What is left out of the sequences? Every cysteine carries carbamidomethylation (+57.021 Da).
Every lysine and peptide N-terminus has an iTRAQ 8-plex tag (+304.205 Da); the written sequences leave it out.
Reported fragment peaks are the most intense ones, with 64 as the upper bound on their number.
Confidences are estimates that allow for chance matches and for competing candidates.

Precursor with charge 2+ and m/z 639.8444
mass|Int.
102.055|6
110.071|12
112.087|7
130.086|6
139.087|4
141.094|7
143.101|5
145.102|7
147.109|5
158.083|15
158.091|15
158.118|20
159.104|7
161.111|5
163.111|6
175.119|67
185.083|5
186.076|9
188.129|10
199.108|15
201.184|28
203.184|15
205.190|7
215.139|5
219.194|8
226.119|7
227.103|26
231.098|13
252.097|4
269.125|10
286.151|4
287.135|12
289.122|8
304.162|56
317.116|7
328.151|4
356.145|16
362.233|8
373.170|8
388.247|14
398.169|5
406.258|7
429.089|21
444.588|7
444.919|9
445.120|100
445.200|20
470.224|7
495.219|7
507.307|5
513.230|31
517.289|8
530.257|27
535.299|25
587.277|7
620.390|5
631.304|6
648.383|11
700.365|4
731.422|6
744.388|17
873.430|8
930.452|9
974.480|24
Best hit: TELTPEER
How sure: 99%
Lower-ranked matches: -
PTMs: only the fixed ones
Molecular formula: C47[13C]7H91N14[15N]O20
Monoisotopic mass: 1277.6770 Da
Intensity explained: 40%
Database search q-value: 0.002
From protein: Utrophin (Utrn, G3V7L1)
Measured neutral mass: 1277.674 Da
Order not shown by the fragments: P5-E6
Peak annotations:
- imm(E), 102.055
- imm(R-NH3), 112.087
- y1-NH3, 158.091
- y1, 175.119
- y2-H2O, 286.151
- y2-NH3, 287.135
- y2, 304.162
- int(TPE), 328.151
- int(PEE), 356.145
- b1, 406.258
- a2, 507.307
- y4-NH3, 513.230
- b2-H2O, 517.289
- y4, 530.257
- b2, 535.299
- a3, 620.390
- y5, 631.304
- b3, 648.383
- b4-H2O, 731.422
- y6, 744.388
- y7, 873.430

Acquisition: The material is from Rattus rattus. Recorded for this sample: material: INS-1E insulinoma cells; strain: INS-1E. Enzymatic digestion was performed using trypsin. Spectra from LTQ Orbitrap Velos, fragmentation method HCD.